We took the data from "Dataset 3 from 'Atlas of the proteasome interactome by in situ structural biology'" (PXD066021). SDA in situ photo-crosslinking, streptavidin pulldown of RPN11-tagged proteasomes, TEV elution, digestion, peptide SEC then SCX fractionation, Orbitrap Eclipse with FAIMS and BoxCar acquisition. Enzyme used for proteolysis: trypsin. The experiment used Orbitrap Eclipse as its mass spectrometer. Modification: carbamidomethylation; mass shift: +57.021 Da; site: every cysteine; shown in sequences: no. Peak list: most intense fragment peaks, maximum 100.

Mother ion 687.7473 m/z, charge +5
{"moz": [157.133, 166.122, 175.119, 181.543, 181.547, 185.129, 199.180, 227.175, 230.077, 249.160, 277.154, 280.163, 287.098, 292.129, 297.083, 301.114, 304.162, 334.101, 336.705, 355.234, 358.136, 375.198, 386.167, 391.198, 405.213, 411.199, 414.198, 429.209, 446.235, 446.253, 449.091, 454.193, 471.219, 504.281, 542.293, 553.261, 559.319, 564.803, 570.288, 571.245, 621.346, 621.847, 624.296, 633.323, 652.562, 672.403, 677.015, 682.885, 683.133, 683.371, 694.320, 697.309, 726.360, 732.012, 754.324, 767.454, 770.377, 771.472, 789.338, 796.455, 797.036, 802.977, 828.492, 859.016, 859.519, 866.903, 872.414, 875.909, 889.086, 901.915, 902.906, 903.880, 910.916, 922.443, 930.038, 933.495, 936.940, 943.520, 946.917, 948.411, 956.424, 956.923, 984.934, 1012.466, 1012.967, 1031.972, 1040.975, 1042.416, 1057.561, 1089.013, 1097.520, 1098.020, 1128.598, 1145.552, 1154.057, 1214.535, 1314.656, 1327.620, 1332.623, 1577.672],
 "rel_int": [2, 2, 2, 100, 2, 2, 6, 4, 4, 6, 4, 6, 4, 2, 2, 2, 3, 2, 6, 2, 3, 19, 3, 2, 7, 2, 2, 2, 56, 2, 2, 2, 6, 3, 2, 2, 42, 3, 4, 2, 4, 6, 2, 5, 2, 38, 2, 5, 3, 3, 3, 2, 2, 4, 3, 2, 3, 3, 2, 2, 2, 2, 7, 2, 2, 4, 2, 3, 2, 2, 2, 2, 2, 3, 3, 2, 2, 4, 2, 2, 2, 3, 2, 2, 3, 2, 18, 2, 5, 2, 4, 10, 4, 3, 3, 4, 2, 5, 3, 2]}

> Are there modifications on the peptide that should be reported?
Yes. On the peptide: oxidation on M8.

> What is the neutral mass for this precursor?
Take the m/z, subtract 1.00728, multiply what remains by 5, and you get 3433.700 Da.

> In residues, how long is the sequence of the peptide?
Number of residues: 32.

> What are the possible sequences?
LYQVEYAM[Oxidation]EAIGHAGTCLGILANDGVLLAAER [near certain, 99%]

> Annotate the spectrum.
y1 (175.119) | y2 (304.162) | y3 (375.198) | y4 (446.235) | y5 (559.319) | y5++ (280.163) | y6 (672.403) | y6++ (336.705) | y7 (771.472) | y8 (828.492) | y9 (943.520) | y10 (1057.561) | y11 (1128.598) | y11++ (564.803) | y12++ (621.346) | b2 (277.154) | b3 (405.213) | b4 (504.281) | b5 (633.323) | b10 (1214.535) | b11 (1327.620) | b16++ (875.909) | b18++ (1012.466) | b19++ (1040.975) | b20++ (1097.520) | b21++ (1154.057) | b25++ (1332.623) | y4-NH3 (429.209) | y5-NH3 (542.293) | b16-H2O++ (866.903) | b17-H2O++ (946.917) | b19-H2O++ (1031.972) | b20-NH3++ (1089.013) | b21-NH3++ (1145.552) | a2 (249.160) | int(AI-CO) (157.133) | int(AI) (185.129) | int(IL-CO) (199.180) | int(IL) (227.175) | int(ND) (230.077) | int(NDG) (287.098) | int(YQ) (292.129) | int(AND) (301.114) | int(GILA) (355.234) | int(ANDG) (358.136) | int(NDGV) (386.167) | int(YQV) (391.198) | int(LAND) (414.198) | y12++ 13C (621.847) | b18++ 13C (1012.967) | b20++ 13C (1098.020)

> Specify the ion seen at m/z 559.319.
At m/z 559.319: y5, corresponding to the last 5 residues (LAAER), charge 1+.

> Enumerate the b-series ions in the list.
b2, b3, b4, b5, b10, b11, b16, b18, b19, b20, b21 and b25.